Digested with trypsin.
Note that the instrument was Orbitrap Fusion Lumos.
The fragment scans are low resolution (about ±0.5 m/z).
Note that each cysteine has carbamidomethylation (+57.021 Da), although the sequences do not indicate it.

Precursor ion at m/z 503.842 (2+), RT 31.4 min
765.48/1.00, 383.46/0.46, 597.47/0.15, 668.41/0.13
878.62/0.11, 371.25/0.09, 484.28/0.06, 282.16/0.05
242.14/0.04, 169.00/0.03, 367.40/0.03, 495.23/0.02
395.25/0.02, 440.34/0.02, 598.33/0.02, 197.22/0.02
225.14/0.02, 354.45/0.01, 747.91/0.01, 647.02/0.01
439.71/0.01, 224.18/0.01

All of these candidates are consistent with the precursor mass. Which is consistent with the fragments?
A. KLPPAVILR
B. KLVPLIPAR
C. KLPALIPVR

Result: C, KLPALIPVR.

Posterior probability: 99%
Explained peaks:
224.18: b2-18
225.14: b2-17
242.14: b2
367.40: b7^2
371.25: y3
383.46: y7^2
484.28: y4
597.47: y5
598.33: y5 isotope
668.41: y6
765.48: y7
878.62: y8